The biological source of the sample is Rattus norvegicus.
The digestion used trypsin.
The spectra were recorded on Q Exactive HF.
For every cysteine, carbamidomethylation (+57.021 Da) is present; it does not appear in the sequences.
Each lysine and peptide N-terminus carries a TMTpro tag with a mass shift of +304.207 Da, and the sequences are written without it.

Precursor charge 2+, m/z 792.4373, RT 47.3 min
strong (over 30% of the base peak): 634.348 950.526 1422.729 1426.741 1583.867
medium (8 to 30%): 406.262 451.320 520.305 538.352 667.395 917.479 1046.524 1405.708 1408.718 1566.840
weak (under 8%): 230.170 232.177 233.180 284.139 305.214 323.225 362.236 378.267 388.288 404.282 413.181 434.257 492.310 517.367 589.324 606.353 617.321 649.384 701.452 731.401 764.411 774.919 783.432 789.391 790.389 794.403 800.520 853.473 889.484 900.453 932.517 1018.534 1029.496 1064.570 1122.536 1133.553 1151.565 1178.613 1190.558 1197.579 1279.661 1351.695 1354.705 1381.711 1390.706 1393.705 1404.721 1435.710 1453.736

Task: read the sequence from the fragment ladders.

The neutral mass of the precursor (m/z 792.4373, 2+) is 1582.860 Da.

Take water plus a proton (19.018) as the start and read the y series from the C-terminus:
y1 451.320: +432.302 = K(+304.21)
y2 538.352: +87.032 = S
y3 667.395: +129.043 = E
y4 853.473: +186.078 = W
y5 950.526: +97.053 = P
y6 1064.570: +114.044 = N
y7 1178.613: +114.043 = N
Interval from the last y ion to the full peptide (MH+): 405.25 = T with the terminal +304.21

b series read N-terminus first; origin at a proton (1.007):
b1 406.262: +405.255 = T with the terminal +304.21
b2 520.305: +114.043 = N
b3 634.348: +114.043 = N
b4 731.401: +97.053 = P
b5 917.479: +186.078 = W
b6 1046.524: +129.045 = E
b7 1133.553: +87.029 = S
Final b -> MH+ less water: 432.30 = K(+304.21)

The matching peptide is TNNPWESK; 1582.860 Da is its calculated mass.

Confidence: 99%
Explained peaks: 451.320 y1, 538.352 y2, 667.395 y3, 853.473 y4, 950.526 y5, 1064.570 y6, 1178.613 y7, 406.262 b1, 520.305 b2, 634.348 b3, 731.401 b4, 917.479 b5, 1046.524 b6, 1133.553 b7, 649.384 y3-H2O, 932.517 y5-H2O, 617.321 b3-NH3, 900.453 b5-NH3, 1029.496 b6-NH3, 378.267 a1, 492.310 a2, 606.353 a3, 889.484 a5, 783.432 p-H2O++, 1583.867 p, 413.181 int(PWE), 305.214 cleaved tag